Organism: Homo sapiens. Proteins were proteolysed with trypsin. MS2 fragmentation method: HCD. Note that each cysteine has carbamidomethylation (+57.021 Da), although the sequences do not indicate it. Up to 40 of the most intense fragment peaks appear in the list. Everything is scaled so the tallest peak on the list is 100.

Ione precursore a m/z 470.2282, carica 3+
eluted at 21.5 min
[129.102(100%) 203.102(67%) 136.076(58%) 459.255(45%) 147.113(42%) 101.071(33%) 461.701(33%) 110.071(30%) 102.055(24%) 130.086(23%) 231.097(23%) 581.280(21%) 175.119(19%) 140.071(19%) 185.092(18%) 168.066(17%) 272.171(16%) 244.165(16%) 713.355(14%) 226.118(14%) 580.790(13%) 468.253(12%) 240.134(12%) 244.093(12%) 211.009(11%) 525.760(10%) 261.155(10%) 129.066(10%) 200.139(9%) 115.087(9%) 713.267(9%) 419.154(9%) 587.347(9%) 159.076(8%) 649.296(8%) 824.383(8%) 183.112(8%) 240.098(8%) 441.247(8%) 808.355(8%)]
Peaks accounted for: y1 +K = 147.113 | y2 +N = 261.155 | y4 +PT = 459.255 | y5 +K = 587.347 | y8++ +GYQ = 468.253 | y9++ +D = 525.760 | b2 +TE = 231.097 | y1-H2O = 129.102 | y1-NH3 = 130.086 | y4-H2O = 441.247 | y10-H2O++ = 580.790 | y10-NH3++ = 581.280 | a2 = 203.102 | int(QD) = 244.093 | imm Q = 101.071 | imm E = 102.055 | imm Y = 136.076
Assignment: TEQDGYQKPTNK
How sure: 0.99
Could also be: none
Chemical formula: C59H93N17O23
Monoisotopic mass: 1407.6630 Da
Cleavages seen: 7 of 11
Protein match: Coiled-coil domain-containing protein 80 (CCDC80, Q76M96)
Measured neutral mass: 1407.663 Da
Stretches of unproven order: T1-E2, G5-Q7, P9-T10